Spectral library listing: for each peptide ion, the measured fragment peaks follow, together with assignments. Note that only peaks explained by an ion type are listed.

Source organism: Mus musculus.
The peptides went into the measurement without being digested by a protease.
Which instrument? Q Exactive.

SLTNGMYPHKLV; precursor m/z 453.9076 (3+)
173.128  999 [a(2)];
136.075  588 [Imm-Y];
593.377  282 [y(5)];
201.123  265 [b(2)];
110.071  156 [Imm-H];
944.500  141 [y(8)];
1159.585  122 [y(10)];
363.213  114 [int. PHK];
235.119  93 [int. PH];
476.297  90 [int. PHKL];
273.119  89 [int. TNG];
216.097  85 [int. TN];
266.160  78 [int. HK];
496.323  72 [y(4)];
359.263  65 [y(3)];
1142.580  60 [y(10)-NH3];
187.144  60 [int. LT-CO];
1058.542  60 [y(9)];
756.441  50 [y(6)];
526.275  47 [int. YPHK];
231.171  33 [y(2)];
215.139  31 [int. LT];
303.111  30 [int. NGM];
242.186  23 [int. KL]
Estimated confidence: high, 99%

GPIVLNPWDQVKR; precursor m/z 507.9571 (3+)
928.496  999 [y(7)];
1042.538  357 [y(8)];
155.081  341 [b(2)];
127.087  239 [a(2)];
1155.623  208 [y(9)];
1254.693  170 [y(10)];
645.367  151 [y(5)];
213.159  130 [int. IV];
831.444  125 [y(6)];
185.164  122 [int. IV-CO];
268.165  121 [b(3)];
1025.518  86 [y(8)-NH3];
1367.777  83 [y(11)];
240.170  78 [a(3)];
530.341  76 [y(4)];
175.119  53 [y(1)];
228.133  52 [int. LN];
183.149  52 [int. PI-CO];
1464.827  48 [y(12)];
339.238  46 [a(4)];
159.091  46 [Imm-W];
327.201  34 [int. VLN];
284.139  27 [int. PW];
256.144  26 [int. PW-CO];
367.234  26 [b(4)];
399.164  24 [int. PWD];
211.143  22 [int. PI];
101.069  19 [Imm-Q];
402.282  18 [y(3)];
911.467  18 [y(7)-NH3];
512.771  17 [y(8)-H2O++];
303.213  15 [y(2)];
200.139  15 [int. LN-CO];
754.382  14 [int. PWDQVK]
Estimated confidence: high, 99%

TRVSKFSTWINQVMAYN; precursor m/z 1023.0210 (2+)
2045.016  999 [precursor];
1547.822  379 [b(13)];
1749.878  332 [b(15)];
1448.754  283 [b(12)];
1678.866  207 [b(14)];
296.123  179 [y(2)];
1206.656  163 [b(10)];
1320.708  163 [b(11)];
136.075  155 [Imm-Y];
159.091  150 [Imm-W];
1530.805  135 [b(13)-NH3];
1912.979  125 [b(16)];
243.108  113 [int. NQ];
1431.741  108 [b(12)-NH3];
1178.669  91 [a(10)];
342.177  87 [int. NQV];
1519.839  75 [a(13)];
498.200  74 [y(4)];
1093.584  74 [b(9)];
133.060  70 [y(1)];
120.081  66 [Imm-F];
572.351  63 [b(5)];
719.422  61 [b(6)];
1894.940  60 [b(16)-H2O];
1732.888  56 [b(15)-NH3];
444.255  53 [b(4)];
228.133  52 [int. IN];
956.980  48 [b(16)++];
366.144  48 [int. MAY];
101.070  45 [Imm-Q];
207.112  44 [int. FS-CO];
367.158  43 [y(3)];
258.155  41 [b(2)];
279.096  41 [y(2)-NH3];
1014.506  38 [precursor-NH3++];
235.106  36 [int. FS];
866.441  33 [b(15)-H2O++];
806.450  31 [b(7)];
473.219  30 [int. NQVM]
Estimated confidence: high, 99%

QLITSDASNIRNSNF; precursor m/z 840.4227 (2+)
1325.606  999 [y(12)];
1438.689  590 [y(13)];
1224.554  489 [y(11)];
242.149  468 [b(2)];
214.154  429 [a(2)];
1022.496  418 [y(9)];
951.463  314 [y(8)];
1137.527  295 [y(10)];
355.233  285 [b(3)];
637.303  197 [y(5)];
197.128  188 [int. IT-H2O];
224.139  173 [b(2)-H2O];
439.253  160 [b(4)-NH3];
120.081  128 [Imm-F];
864.426  111 [y(7)];
338.206  106 [b(3)-NH3];
750.384  104 [y(6)];
101.070  93 [a(1)];
1496.731  80 [b(14)-H2O];
337.224  78 [b(3)-H2O];
215.139  58 [int. IT];
225.122  55 [b(2)-NH3];
1308.595  53 [y(12)-H2O isotope];
934.430  49 [y(8)-NH3];
304.114  41 [int. TSD];
1120.505  39 [y(10)-NH3];
1307.592  38 [y(12)-H2O];
640.323  35 [b(6)-H2O]
Estimated confidence: high, 99%

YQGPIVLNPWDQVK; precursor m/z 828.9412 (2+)
772.395  999 [y(6)];
136.075  937 [Imm-Y];
1365.752  931 [y(12)];
999.522  896 [y(8)];
886.439  646 [y(7)];
129.102  549 [y(1)-H2O];
1098.589  461 [y(9)];
292.128  422 [b(2)];
1308.724  299 [y(11)];
1656.873  227 [precursor];
155.081  192 [int. GP];
268.165  187 [int. GPI];
183.149  166 [int. PI-CO];
275.102  160 [b(2)-NH3];
159.092  133 [Imm-W];
489.265  131 [y(4)];
349.149  126 [b(3)];
367.233  122 [int. GPIV];
211.143  117 [int. PI];
626.289  96 [int. PWDQV];
374.239  85 [y(3)];
527.222  76 [int. PWDQ];
127.086  74 [int. GP-CO];
147.112  71 [y(1)];
1211.677  71 [y(10)];
658.354  69 [b(6)];
869.418  68 [y(7)-NH3];
310.212  67 [int. PIV];
755.369  62 [y(6)-NH3];
357.212  54 [y(3)-NH3]
Estimated confidence: high, 99%